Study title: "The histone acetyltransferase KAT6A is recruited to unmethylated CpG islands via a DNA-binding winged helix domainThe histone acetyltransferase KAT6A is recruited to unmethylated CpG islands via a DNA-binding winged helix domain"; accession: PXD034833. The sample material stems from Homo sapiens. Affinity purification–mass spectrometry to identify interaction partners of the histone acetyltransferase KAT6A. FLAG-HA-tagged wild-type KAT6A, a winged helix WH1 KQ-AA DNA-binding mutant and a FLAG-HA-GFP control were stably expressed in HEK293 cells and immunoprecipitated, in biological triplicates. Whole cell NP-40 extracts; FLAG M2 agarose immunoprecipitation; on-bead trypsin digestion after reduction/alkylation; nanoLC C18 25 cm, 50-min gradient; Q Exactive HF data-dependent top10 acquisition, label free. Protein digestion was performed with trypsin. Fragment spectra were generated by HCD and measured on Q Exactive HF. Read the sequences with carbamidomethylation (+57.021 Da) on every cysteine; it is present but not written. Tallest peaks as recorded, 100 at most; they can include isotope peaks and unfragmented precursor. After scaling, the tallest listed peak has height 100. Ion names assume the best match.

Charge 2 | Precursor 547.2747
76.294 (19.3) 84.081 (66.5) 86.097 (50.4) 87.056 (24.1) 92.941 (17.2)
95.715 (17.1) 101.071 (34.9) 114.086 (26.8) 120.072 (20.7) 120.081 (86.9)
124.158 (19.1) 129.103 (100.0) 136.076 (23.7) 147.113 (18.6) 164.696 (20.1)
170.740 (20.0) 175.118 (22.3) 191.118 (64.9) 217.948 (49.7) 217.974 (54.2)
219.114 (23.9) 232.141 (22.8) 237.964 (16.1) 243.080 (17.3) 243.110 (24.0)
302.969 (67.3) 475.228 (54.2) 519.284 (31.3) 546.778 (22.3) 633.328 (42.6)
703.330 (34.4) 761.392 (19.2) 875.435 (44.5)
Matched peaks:
y1+ +R: 175.12
y2+ +G: 232.14
y5+ +SSL: 519.28
y6+ +N: 633.33
y7+ +Q: 761.39
y8+ +N: 875.44
b2+ +AF: 219.11
a2+: 191.12
immonium L/I: 86.10
immonium N: 87.06
immonium Q: 101.07
immonium F: 120.08
Top candidate: AFNQNSSLGR
Match confidence: 0.99
Formula: C45H72N16O16
Precursor error: +3.3 ppm
Backbone bonds with an ion: 6 of 9
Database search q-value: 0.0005
From protein: Zinc finger protein 8 (ZNF8, P17098)
Protein positions: 349-358
Species: Homo sapiens
Neutral mass: 1092.535 Da
Order not fixed by the main ion series: A1-F2, S6-L8